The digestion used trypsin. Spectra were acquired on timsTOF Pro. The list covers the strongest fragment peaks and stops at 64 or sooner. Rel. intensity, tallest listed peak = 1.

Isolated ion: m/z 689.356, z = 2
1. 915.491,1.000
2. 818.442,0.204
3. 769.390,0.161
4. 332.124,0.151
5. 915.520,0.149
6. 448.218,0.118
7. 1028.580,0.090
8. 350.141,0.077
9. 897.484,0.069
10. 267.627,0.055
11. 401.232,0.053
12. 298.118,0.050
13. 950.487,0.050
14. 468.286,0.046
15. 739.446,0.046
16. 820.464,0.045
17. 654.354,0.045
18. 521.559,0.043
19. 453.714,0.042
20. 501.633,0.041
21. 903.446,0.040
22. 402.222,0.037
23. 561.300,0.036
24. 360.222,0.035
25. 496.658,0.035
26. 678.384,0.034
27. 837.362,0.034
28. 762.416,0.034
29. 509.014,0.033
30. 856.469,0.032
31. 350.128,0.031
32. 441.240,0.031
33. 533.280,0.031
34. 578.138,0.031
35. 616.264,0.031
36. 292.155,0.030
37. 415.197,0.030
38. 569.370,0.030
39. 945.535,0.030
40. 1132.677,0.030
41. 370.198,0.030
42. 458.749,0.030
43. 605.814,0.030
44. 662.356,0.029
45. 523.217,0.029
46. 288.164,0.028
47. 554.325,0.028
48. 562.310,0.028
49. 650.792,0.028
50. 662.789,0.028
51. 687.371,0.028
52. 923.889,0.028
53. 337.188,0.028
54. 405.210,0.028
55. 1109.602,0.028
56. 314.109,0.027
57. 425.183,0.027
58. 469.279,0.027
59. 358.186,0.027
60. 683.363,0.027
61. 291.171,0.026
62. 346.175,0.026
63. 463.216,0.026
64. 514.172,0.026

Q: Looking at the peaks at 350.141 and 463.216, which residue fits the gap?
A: The residue matching the gap of 113.075 is leucine or isoleucine (L/I), residue mass 113.084.

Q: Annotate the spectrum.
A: y3 448.22, y4 561.30, y5 662.36, y7 818.44, y8 915.49, y9 1028.58, b3 350.14, b4 463.22, y8-H2O 897.48, b3-H2O 332.12, internal LWD 415.20

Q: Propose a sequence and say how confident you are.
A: DSFIPGVTLWDK - very high

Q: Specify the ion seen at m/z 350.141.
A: The identity of the m/z 350.141 peak is b3: the first 3 residues (DSF), charge 1+.

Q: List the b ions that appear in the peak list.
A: b3 and b4.